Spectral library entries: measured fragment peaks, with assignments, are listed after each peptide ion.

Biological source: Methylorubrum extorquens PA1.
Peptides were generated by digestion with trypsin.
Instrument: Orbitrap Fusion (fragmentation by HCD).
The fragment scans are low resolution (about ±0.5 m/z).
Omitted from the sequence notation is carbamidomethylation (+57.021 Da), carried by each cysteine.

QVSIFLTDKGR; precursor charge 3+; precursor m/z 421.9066
mz:419.0 int:999 (y7²⁺)
mz:576.4 int:979 (y5)
mz:183.1 int:755
mz:120.1 int:751 (immonium F)
mz:173.1 int:682
mz:410.3 int:670
mz:360.2 int:529 (y3)
mz:475.4 int:517 (y4 or y8²⁺)
mz:746.5 int:514
mz:416.3 int:468 (precursor-H2O³⁺)
mz:175.2 int:443 (y1)
mz:577.4 int:428 (y5 isotope)
mz:233.1 int:357
mz:557.3 int:335
mz:675.5 int:323
mz:729.6 int:299
mz:345.5 int:284 (y6²⁺)
mz:129.1 int:283
mz:689.5 int:269 (y6)
mz:558.5 int:257
mz:141.0 int:244
mz:836.5 int:243 (y7)
mz:387.3 int:206
mz:201.2 int:206
mz:207.2 int:201
mz:411.3 int:195
mz:476.3 int:189
mz:185.3 int:182
mz:392.3 int:182
mz:519.2 int:174 (y9²⁺)
mz:200.2 int:170 (a2)
mz:616.4 int:170
mz:272.2 int:169
mz:297.1 int:169
mz:232.3 int:167 (y2)
mz:615.4 int:167
mz:211.1 int:164
mz:690.4 int:161
mz:274.2 int:149
mz:730.6 int:142
mz:288.7 int:139
mz:714.4 int:139
mz:261.2 int:135
mz:169.1 int:128
mz:235.1 int:126
mz:150.1 int:121
mz:361.3 int:120 (y3 isotope)
mz:182.2 int:120
mz:181.0 int:119
mz:336.6 int:118
mz:149.0 int:113
mz:695.8 int:113
mz:529.4 int:111
mz:121.1 int:109
mz:837.5 int:108 (y7 isotope)
mz:393.3 int:107
mz:483.4 int:104
mz:344.3 int:96
mz:343.5 int:95
mz:383.4 int:93
mz:348.2 int:91
mz:147.1 int:90
mz:219.1 int:84
mz:520.7 int:84
Assignment confidence: confident, 99%

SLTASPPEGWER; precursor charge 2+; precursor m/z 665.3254
mz:556.3 int:999
mz:435.9 int:776 (y7²⁺)
mz:677.5 int:705
mz:173.1 int:646 (a2)
mz:870.5 int:607 (y7)
mz:147.0 int:536
mz:201.1 int:417 (b2)
mz:773.4 int:388 (y6)
mz:912.6 int:387
mz:355.2 int:380 (b4-H2O)
mz:359.1 int:365
mz:284.2 int:346 (b3-H2O)
mz:659.8 int:341
mz:486.2 int:300
mz:782.6 int:291
mz:499.0 int:243
mz:456.7 int:233
mz:1152.4 int:228
mz:489.8 int:223
mz:442.3 int:221 (b5-H2O)
mz:553.3 int:212
mz:294.1 int:211
mz:120.0 int:209
mz:739.4 int:197
mz:718.5 int:195
mz:546.8 int:187
mz:470.4 int:186
mz:698.5 int:183
mz:300.3 int:182
mz:1129.5 int:177 (y10)
mz:689.5 int:174
mz:171.0 int:173
mz:557.3 int:170
mz:400.7 int:168
mz:542.4 int:167
mz:519.0 int:165
mz:479.4 int:163 (y8²⁺)
mz:385.2 int:158
mz:185.1 int:156
mz:828.7 int:155
mz:759.6 int:155
mz:668.6 int:154
mz:747.1 int:153
mz:775.2 int:152
mz:917.6 int:150
mz:957.8 int:147
mz:837.4 int:147
mz:425.4 int:146
mz:846.9 int:145
mz:181.0 int:141
mz:475.4 int:141
mz:654.0 int:136
mz:408.4 int:136
mz:130.3 int:136
mz:540.7 int:135
mz:741.5 int:134
mz:783.6 int:132
mz:532.6 int:131
mz:693.3 int:129
mz:167.0 int:128
mz:579.9 int:128
mz:756.6 int:128
mz:318.5 int:126
mz:1006.7 int:124
Assignment confidence: confident, 99%

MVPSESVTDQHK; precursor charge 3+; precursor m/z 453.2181
mz:203.1 int:999 (a2)
mz:158.0 int:450
mz:564.6 int:398 (y10²⁺)
mz:628.4 int:202 (y5)
mz:376.6 int:183 (y10³⁺)
mz:185.1 int:164
mz:231.0 int:156 (b2)
mz:296.2 int:155
mz:550.5 int:151
mz:814.5 int:149 (y7)
mz:157.1 int:135
mz:1030.6 int:130 (y9)
mz:214.2 int:112 (b2-NH3)
mz:204.1 int:108
mz:284.2 int:100 (y2)
mz:129.1 int:98 (y1-H2O)
mz:555.5 int:95 (y10-H2O²⁺)
mz:527.3 int:91 (y4)
mz:482.4 int:79
mz:314.2 int:78
mz:515.8 int:76 (y9²⁺)
mz:500.3 int:76
mz:167.0 int:75
mz:147.0 int:73
mz:401.3 int:73
mz:815.6 int:71 (y7 isotope)
mz:943.6 int:69 (y8)
mz:466.4 int:65
mz:383.2 int:65
mz:629.4 int:65 (y5 isotope)
mz:395.3 int:60 (y3-NH3)
mz:1031.6 int:60 (y9 isotope)
mz:218.1 int:60
mz:463.4 int:58
mz:217.1 int:56
mz:516.4 int:55
mz:130.1 int:53
mz:412.3 int:52 (y3)
mz:727.4 int:50 (y6)
mz:394.3 int:47
mz:304.2 int:47
mz:314.8 int:46
mz:506.8 int:46
mz:136.1 int:45
mz:266.2 int:45
mz:377.3 int:43
mz:209.1 int:43
mz:159.0 int:42
mz:408.0 int:41
mz:691.5 int:41
mz:518.2 int:40
mz:472.4 int:39 (y8²⁺)
mz:883.6 int:37
mz:155.0 int:36
mz:662.4 int:36
mz:574.9 int:35
mz:169.0 int:35
mz:181.1 int:31
mz:413.3 int:31
mz:381.4 int:31
mz:400.6 int:31
mz:297.2 int:31
mz:514.3 int:30
mz:507.7 int:30
Assignment confidence: confident, 99%

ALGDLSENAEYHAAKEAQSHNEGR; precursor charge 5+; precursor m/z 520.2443
mz:710.5 int:999 (y19³⁺)
mz:638.3 int:914 (y17³⁺)
mz:157.1 int:796 (a2 or y1-H2O)
mz:675.6 int:759
mz:681.5 int:600
mz:632.6 int:465
mz:600.2 int:426 (y16³⁺)
mz:576.6 int:299
mz:649.4 int:283 (y12²⁺)
mz:718.2 int:283 (y13²⁺)
mz:650.1 int:273
mz:533.5 int:260
mz:479.3 int:259
mz:704.7 int:248
mz:185.1 int:232 (b2)
mz:570.6 int:211
mz:699.6 int:197 (y6)
mz:612.4 int:190 (y5)
mz:591.4 int:186
mz:201.1 int:178
mz:957.3 int:170
mz:864.7 int:162
mz:799.7 int:153 (y14²⁺)
mz:956.5 int:150 (y17²⁺)
mz:714.3 int:148
mz:286.2 int:145
mz:183.1 int:138
mz:899.7 int:136 (y16²⁺)
mz:158.1 int:132
mz:475.3 int:132 (y4)
mz:350.2 int:132
mz:595.6 int:131
mz:800.5 int:127
mz:173.1 int:124
mz:692.5 int:123
mz:478.5 int:122
mz:613.8 int:118
mz:698.6 int:116
mz:719.1 int:110
mz:601.0 int:107
mz:449.4 int:107
mz:705.5 int:102
mz:581.3 int:102
mz:217.2 int:101
mz:642.1 int:99 (b12-H2O²⁺)
mz:747.9 int:99
mz:708.6 int:91
mz:603.7 int:91
mz:506.8 int:88
mz:232.2 int:88 (y2)
mz:315.3 int:87
mz:855.2 int:84
mz:355.1 int:83
mz:534.3 int:82
mz:136.1 int:81 (immonium Y)
mz:556.8 int:81
mz:240.1 int:81
mz:502.5 int:80
mz:585.5 int:79
mz:626.9 int:78
mz:580.3 int:78
mz:700.6 int:77 (y6 isotope)
mz:189.1 int:77
mz:557.8 int:77
Assignment confidence: confident, 99%

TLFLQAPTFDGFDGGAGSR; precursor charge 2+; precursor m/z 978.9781
mz:362.2 int:999 (b3)
mz:1284.7 int:709
mz:1283.6 int:650 (y13)
mz:215.1 int:594 (b2)
mz:242.1 int:409
mz:187.1 int:407 (a2)
mz:389.3 int:387
mz:120.1 int:346 (immonium F)
mz:656.5 int:345 (b6-H2O)
mz:475.4 int:329 (b4)
mz:678.4 int:312
mz:1354.7 int:279 (y14)
mz:363.3 int:276 (b3 isotope)
mz:646.6 int:274
mz:447.3 int:264 (y5)
mz:674.7 int:261
mz:233.2 int:252
mz:457.2 int:233
mz:397.3 int:227
mz:317.3 int:226
mz:504.4 int:213 (y6)
mz:379.2 int:195
mz:1355.7 int:194 (y14 isotope)
mz:544.5 int:192
mz:938.4 int:191 (y10)
mz:261.2 int:187
mz:824.5 int:187
mz:642.8 int:186
mz:344.2 int:180 (b3-H2O)
mz:823.4 int:180 (y9)
mz:175.2 int:170 (y1)
mz:629.3 int:166
mz:509.4 int:159
mz:430.3 int:158 (y5-NH3)
mz:1285.8 int:147
mz:388.1 int:129
mz:603.6 int:126
mz:414.3 int:126
mz:528.5 int:123
mz:319.2 int:119 (y3)
mz:519.2 int:118
mz:619.5 int:114
mz:561.5 int:112
mz:647.5 int:111
mz:230.1 int:110
mz:448.3 int:106 (y5 isotope)
mz:584.7 int:106
mz:685.9 int:104
mz:575.5 int:102 (a5)
mz:546.5 int:97
mz:870.6 int:96
mz:502.3 int:95
mz:560.7 int:92
mz:1466.8 int:92
mz:302.0 int:92
mz:272.2 int:88
mz:279.0 int:85
mz:516.4 int:82
mz:585.4 int:80 (b5-H2O)
mz:764.8 int:78
mz:262.0 int:73
mz:313.1 int:71
mz:586.3 int:71
mz:872.1 int:70 (y17²⁺)
Assignment confidence: confident, 99%